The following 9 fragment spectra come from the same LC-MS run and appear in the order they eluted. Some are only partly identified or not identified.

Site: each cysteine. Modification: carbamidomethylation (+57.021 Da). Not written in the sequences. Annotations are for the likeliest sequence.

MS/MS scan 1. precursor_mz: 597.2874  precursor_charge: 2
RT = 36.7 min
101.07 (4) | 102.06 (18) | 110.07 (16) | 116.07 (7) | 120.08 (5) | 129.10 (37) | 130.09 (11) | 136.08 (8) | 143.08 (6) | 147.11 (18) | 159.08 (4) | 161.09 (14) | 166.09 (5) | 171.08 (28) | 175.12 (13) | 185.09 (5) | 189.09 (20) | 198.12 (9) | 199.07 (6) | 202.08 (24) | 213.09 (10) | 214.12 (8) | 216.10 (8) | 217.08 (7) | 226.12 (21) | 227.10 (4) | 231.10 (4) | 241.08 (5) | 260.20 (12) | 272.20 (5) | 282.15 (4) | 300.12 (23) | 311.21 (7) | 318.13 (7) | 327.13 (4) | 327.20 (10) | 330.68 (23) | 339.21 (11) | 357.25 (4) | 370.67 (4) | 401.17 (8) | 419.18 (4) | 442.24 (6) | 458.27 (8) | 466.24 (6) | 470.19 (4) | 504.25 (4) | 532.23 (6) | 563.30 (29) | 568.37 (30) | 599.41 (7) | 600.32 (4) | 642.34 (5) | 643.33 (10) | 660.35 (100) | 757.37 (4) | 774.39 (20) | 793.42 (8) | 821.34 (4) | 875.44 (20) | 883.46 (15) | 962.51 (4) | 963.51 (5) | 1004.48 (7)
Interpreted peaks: 660.35 = y6; 563.30 = y5; 171.08 = b2-H2O; 330.68 = y6++; 300.12 = b3-H2O; 189.09 = b2; 774.39 = y7; 875.44 = y8; 102.06 = Imm-E; 161.09 = a2; 175.12 = y1; 643.33 = y6-NH3; 213.09 = internal ET-H2O; 401.17 = b4-H2O; 216.10 = internal TN; 318.13 = b3; 1004.48 = y9; 217.08 = internal SE; 199.07 = internal SE-H2O; 466.24 = y4; 642.34 = y6-H2O; 120.08 = Imm-F; 231.10 = internal ET; 757.37 = y7-NH3; 419.18 = b4; 282.15 = y5++
Peptide call: TSETNPPGFSR via the M+1 peak - confident, 99%
Calculated monoisotopic mass: 1191.5520 Da | Matched intensity: 54% | Protein match: Uncharacterized protein (CAALFM_C303210WA, Q5AEE8) | Species: Candida albicans | Neutral mass: 1192.560 Da (M+1 peak) | Residues whose order the peaks leave open: T1-S2, G8-S10

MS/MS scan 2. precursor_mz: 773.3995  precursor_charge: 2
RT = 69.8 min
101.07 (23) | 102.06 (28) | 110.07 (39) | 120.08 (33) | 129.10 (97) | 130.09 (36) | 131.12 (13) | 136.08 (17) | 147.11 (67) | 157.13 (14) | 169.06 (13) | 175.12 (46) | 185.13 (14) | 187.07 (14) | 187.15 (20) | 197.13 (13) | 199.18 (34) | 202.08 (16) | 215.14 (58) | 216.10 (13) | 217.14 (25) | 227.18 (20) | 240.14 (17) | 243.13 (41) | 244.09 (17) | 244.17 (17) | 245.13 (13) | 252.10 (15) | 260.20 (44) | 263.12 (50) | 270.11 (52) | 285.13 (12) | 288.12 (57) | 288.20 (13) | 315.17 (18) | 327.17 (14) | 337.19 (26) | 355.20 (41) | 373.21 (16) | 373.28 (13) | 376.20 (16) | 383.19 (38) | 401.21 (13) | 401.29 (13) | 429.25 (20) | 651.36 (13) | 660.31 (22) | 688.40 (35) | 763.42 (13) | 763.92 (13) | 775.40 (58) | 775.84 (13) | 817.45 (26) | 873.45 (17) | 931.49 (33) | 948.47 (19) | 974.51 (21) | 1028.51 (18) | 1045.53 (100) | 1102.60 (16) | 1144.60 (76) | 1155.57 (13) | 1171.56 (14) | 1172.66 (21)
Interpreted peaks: 1045.53 = y9; 1144.60 = y10; 288.12 = b3; 270.11 = b3-H2O; 175.12 = y1; 383.19 = b4-H2O; 688.40 = y6; 931.49 = y8; 102.06 = a1; 817.45 = y7; 1028.51 = y9-NH3; 373.21 = a4; 187.07 = b2; 401.21 = b4; 401.29 = y3; 288.20 = y2; 169.06 = b2-H2O
Peptide call: EGTIVNNESAEIIR via the M+1 peak - probable, 90%
Calculated monoisotopic mass: 1543.7842 Da | Matched intensity: 33% | Protein match: Glutathione S-transferase omega-like 2 (ECM4, A0A1D8PS56) | Species: Candida albicans | Neutral mass: 1544.784 Da (M+1 peak) | Residues whose order the peaks leave open: E1-G2, S9-E11

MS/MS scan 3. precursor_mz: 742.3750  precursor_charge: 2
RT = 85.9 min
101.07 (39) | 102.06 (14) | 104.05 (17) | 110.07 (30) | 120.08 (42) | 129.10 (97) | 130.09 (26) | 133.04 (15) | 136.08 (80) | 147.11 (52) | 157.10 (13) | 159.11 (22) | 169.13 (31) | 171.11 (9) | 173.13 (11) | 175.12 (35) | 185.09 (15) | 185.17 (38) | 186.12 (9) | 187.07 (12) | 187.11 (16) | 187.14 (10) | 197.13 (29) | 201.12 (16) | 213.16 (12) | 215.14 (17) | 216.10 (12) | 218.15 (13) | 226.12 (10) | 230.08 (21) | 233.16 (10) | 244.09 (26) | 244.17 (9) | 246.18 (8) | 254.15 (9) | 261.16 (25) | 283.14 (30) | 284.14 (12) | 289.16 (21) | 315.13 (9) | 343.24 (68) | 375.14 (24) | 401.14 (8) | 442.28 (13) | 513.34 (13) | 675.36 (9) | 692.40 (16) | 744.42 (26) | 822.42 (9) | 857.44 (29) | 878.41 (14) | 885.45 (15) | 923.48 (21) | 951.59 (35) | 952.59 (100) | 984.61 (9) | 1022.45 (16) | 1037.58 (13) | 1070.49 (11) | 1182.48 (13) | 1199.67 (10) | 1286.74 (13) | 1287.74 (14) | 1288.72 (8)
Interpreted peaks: 129.10 = y1-H2O; 147.11 = y1; 120.08 = Imm-F; 101.07 = Imm-Q; 130.09 = y1-NH3; 375.14 = b3; 923.48 = y8; 104.05 = Imm-M; 201.12 = y2-NH3; 102.06 = Imm-E; 218.15 = y2; 822.42 = y7; 675.36 = y6
Peptide call: MDQALTFENTIAK via the M+2 peak - likely, 75%
Neutral mass: 1482.735 Da (M+2 peak)

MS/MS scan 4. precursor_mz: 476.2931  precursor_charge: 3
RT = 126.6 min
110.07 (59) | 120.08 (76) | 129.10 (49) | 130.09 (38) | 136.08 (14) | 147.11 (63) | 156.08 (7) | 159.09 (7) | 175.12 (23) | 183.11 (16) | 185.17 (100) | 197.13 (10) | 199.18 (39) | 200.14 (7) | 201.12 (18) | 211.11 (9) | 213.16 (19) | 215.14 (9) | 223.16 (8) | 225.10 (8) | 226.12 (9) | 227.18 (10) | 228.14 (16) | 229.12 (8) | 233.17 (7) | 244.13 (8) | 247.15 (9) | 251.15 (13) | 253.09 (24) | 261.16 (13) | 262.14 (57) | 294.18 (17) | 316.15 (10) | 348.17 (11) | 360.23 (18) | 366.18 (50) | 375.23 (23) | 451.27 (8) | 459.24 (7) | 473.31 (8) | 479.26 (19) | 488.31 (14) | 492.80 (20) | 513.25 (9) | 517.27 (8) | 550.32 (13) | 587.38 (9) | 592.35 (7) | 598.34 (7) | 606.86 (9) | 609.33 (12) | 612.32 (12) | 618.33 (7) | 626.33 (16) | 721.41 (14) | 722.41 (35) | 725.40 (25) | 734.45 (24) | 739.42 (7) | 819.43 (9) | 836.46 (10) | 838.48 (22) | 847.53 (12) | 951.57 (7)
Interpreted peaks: 185.17 = a2; 120.08 = Imm-F; 147.11 = y1; 110.07 = Imm-H; 262.14 = y2; 366.18 = internal IDH; 129.10 = y1-H2O; 199.18 = internal II-CO; 130.09 = y1-NH3; 734.45 = y6; 253.09 = internal DH; 375.23 = y3; 838.48 = b7; 492.80 = y8++; 213.16 = b2; 479.26 = internal IIDH; 201.12 = internal ID-CO; 360.23 = internal LFV; 488.31 = y4; 251.15 = internal HL; 550.32 = y9++; 261.16 = internal LF; 847.53 = y7; 227.18 = internal II; 513.25 = internal DHLF; 606.86 = y10++; 587.38 = y5; 247.15 = internal FV; 225.10 = internal DH-CO; 223.16 = internal HL-CO; 244.13 = y2-H2O; 229.12 = internal ID; 473.31 = internal LFVI; 598.34 = y10-NH3++; 233.17 = internal LF-CO
Peptide call: VIIDHLFVIIDK via the M+2 peak - confident, 99%
Calculated monoisotopic mass: 1423.8439 Da | Matched intensity: 72% | Protein match: RING-type E3 ubiquitin transferase (CAALFM_C304970CA, Q5AND8) | Species: Candida albicans | Neutral mass: 1425.857 Da (M+2 peak) | Residues whose order the peaks leave open: V1-I2

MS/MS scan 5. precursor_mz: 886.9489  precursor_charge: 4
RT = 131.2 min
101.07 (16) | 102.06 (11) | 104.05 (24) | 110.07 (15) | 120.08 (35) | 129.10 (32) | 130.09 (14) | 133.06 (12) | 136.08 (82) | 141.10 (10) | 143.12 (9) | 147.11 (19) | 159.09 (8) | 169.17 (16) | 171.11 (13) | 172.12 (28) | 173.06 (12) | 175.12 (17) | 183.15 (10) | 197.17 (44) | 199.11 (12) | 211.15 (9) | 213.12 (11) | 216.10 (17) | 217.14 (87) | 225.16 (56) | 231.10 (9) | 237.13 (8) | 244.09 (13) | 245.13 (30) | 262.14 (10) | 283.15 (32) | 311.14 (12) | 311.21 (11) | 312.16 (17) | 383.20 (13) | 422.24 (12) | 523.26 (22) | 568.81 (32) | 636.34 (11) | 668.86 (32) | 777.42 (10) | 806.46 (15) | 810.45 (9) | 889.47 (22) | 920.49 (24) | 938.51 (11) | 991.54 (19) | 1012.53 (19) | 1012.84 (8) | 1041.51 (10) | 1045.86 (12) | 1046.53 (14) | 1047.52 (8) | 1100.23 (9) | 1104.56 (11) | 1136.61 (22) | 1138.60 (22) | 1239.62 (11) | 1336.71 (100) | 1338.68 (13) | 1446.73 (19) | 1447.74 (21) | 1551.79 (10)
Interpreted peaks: 217.14 = a2; 136.08 = Imm-Y; 129.10 = y1-H2O; 245.13 = b2; 104.05 = Imm-M; 147.11 = y1; 101.07 = Imm-Q; 130.09 = y1-NH3; 1045.86 = y28+++; 102.06 = Imm-E; 777.42 = y7; 262.14 = y2; 1100.23 = y29+++
Peptide call: MIYTSGVISDITREETLEELQDNKLTVMADK via the M+2 peak - unlikely, 35%; or MIYTSGVISDITREETLEELQDN(+0.98)KLTVMADK via the M+1 peak - unlikely, 20%; or MIYTSGVISDITREETLEELQ(+0.98)DNKLTVMADK via the M+1 peak - unlikely, 5%
Neutral mass: 3543.766 Da (M+2 peak)

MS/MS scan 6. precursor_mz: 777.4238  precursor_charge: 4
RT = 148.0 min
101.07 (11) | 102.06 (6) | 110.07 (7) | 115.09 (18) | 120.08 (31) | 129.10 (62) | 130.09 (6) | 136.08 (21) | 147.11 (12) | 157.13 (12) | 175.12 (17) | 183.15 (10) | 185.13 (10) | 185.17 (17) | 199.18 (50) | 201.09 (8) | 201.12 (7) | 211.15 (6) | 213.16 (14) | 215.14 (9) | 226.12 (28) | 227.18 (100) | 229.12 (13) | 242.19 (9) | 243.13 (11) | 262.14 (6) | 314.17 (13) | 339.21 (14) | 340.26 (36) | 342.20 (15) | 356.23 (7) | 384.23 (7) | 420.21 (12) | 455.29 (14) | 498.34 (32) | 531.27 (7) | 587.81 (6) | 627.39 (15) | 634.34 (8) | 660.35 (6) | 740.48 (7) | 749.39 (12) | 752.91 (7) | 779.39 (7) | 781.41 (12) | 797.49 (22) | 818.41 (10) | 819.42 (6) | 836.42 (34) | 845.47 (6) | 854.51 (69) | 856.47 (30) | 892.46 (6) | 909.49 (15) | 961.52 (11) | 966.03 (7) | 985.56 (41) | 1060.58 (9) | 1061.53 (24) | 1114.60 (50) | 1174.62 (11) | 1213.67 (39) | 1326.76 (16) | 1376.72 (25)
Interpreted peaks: 129.10 = y1-H2O; 836.42 = b8; 120.08 = Imm-F; 856.47 = b16-NH3++; 1376.72 = y12; 1061.53 = b10; 909.49 = y16++; 339.21 = internal PQL; 314.17 = internal LEA; 147.11 = y1; 420.21 = y4; 781.41 = y7; 749.39 = b7; 1174.62 = b11; 101.07 = Imm-Q; 818.41 = b8-H2O; 634.34 = y6; 966.03 = y17++; 752.91 = y13++; 531.27 = b10++; 130.09 = y1-NH3; 587.81 = b11++; 102.06 = Imm-E; 262.14 = y2
Peptide call: KGTFTDVSPQLLEALKPIQEQFTISADK via the M+2 peak - probable, 90%
Calculated monoisotopic mass: 3103.6441 Da | Matched intensity: 33% | Protein match: Hexokinase-2 (HXK2, P83776) | Species: Candida albicans | Neutral mass: 3105.666 Da (M+2 peak) | Residues whose order the peaks leave open: K1-V7, P9-Q10, E13-L15, P17-Q21, T23-I24, S25-A26

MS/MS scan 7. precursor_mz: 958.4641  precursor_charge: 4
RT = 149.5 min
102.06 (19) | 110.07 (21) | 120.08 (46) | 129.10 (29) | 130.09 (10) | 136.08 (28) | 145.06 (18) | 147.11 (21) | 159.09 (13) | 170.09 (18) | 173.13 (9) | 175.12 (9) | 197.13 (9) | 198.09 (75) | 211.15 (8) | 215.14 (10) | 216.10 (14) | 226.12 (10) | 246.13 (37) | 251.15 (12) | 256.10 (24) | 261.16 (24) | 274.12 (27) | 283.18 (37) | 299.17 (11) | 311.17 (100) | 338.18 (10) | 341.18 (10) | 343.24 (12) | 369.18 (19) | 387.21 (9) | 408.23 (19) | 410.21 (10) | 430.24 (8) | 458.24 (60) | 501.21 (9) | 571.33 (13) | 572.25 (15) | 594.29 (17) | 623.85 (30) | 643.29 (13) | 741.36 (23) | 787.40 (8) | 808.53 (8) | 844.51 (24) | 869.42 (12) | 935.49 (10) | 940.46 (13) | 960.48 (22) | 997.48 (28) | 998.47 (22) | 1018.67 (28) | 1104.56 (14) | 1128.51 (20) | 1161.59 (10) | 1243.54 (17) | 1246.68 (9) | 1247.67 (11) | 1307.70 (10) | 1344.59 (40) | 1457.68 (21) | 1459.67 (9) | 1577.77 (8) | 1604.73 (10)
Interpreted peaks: 120.08 = Imm-F; 129.10 = y1-H2O; 136.08 = Imm-Y; 844.51 = y8; 147.11 = y1; 102.06 = Imm-E; 145.06 = a2; 1104.56 = y19++; 159.09 = Imm-W; 130.09 = y1-NH3; 410.21 = b7++; 1307.70 = y12
Peptide call: GDFEKEIESEETNLN(+0.98)EEDWLIDYGKPSVTSILK via the M+2 peak - unlikely, 35%
Neutral mass: 3829.827 Da (M+2 peak)

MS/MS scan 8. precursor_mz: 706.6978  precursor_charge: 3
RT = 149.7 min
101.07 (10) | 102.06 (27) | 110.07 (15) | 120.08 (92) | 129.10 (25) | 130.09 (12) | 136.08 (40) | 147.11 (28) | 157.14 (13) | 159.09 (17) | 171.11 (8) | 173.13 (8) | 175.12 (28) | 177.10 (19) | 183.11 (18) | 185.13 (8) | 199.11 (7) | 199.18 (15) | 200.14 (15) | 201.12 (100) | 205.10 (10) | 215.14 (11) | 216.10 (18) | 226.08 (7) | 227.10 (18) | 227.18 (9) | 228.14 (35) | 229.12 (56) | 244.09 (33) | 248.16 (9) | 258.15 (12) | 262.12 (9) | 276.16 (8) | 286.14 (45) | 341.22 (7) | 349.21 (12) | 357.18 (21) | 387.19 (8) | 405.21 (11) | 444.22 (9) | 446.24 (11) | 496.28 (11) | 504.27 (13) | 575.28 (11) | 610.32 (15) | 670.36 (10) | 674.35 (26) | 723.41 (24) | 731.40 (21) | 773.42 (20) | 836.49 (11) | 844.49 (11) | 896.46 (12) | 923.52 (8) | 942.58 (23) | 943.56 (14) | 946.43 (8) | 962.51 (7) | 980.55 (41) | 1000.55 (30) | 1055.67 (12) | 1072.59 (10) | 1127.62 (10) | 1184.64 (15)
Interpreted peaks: 120.08 = Imm-F; 228.14 = b2; 147.11 = y1; 102.06 = Imm-E; 129.10 = y1-H2O; 731.40 = y6; 200.14 = a2; 504.27 = y4; 130.09 = y1-NH3; 258.15 = y2-H2O; 844.49 = y7; 1072.59 = y9; 101.07 = a1; 444.22 = b4-H2O; 387.19 = y3-H2O; 276.16 = y2; 946.43 = b8; 341.22 = internal LLN
Peptide call: QVFSPEEEVDLLNIVEEK via the M+1 peak - probable, 90%
Calculated monoisotopic mass: 2116.0576 Da | Matched intensity: 29% | Protein match: Translation initiation factor eIF2B subunit epsilon (GCD6, P87163) | Species: Candida albicans | Neutral mass: 2117.072 Da (M+1 peak) | Residues whose order the peaks leave open: Q1-V2, F3-E8, D10-L11, N13-I14, V15-E16

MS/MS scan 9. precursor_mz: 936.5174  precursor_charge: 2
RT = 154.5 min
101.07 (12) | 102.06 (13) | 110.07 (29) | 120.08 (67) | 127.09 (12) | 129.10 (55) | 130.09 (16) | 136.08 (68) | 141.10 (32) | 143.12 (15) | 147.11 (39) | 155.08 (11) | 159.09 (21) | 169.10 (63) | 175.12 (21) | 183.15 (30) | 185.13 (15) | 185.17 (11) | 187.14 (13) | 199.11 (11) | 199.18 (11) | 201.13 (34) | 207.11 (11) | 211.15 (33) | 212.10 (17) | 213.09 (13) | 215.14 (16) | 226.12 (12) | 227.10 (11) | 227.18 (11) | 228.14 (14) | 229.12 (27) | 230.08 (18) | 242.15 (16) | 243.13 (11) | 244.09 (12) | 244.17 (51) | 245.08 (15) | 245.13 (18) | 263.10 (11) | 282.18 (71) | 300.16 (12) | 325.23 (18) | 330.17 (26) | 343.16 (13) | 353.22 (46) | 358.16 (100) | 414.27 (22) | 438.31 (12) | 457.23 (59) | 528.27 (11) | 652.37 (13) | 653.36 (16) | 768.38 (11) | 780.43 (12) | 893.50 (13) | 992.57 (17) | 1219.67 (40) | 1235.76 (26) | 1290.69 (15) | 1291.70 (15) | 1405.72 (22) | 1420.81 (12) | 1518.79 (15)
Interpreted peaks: 282.18 = b3; 136.08 = Imm-Y; 169.10 = b2; 129.10 = y1-H2O; 353.22 = b4; 1219.67 = y10; 147.11 = y1; 141.10 = a2; 330.17 = internal DLT; 1405.72 = y12; 325.23 = a4; 653.36 = y5; 130.09 = y1-NH3; 1291.70 = y11 isotope; 1518.79 = y13; 1290.69 = y11; 652.37 = b7; 102.06 = Imm-E; 101.07 = Imm-Q; 300.16 = internal AID; 768.38 = y6
Peptide call: APLAIDAPLLQDLTEYK via the M+1 peak - confident, 99%
Calculated monoisotopic mass: 1870.0088 Da | Matched intensity: 40% | Protein match: Protein SDA1 (SDA1, Q59PR7) | Species: Candida albicans | Neutral mass: 1871.020 Da (M+1 peak) | Residues whose order the peaks leave open: A1-P2, P8-Q11, L13-Y16

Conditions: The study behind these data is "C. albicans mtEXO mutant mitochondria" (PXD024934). Sample from Candida albicans. The study examines how loss of the main mitochondrial RNA-degrading complex (mtEXO) changes the mitochondrial proteome of Candida albicans. Proteins from mitochondria isolated from mutant and control strains were compared by LC-MS/MS. Sample details: material: isolated mitochondria; extract: FASP trypsin digest. Protein cleavage by trypsin. These are HCD spectra acquired on LTQ Orbitrap Elite.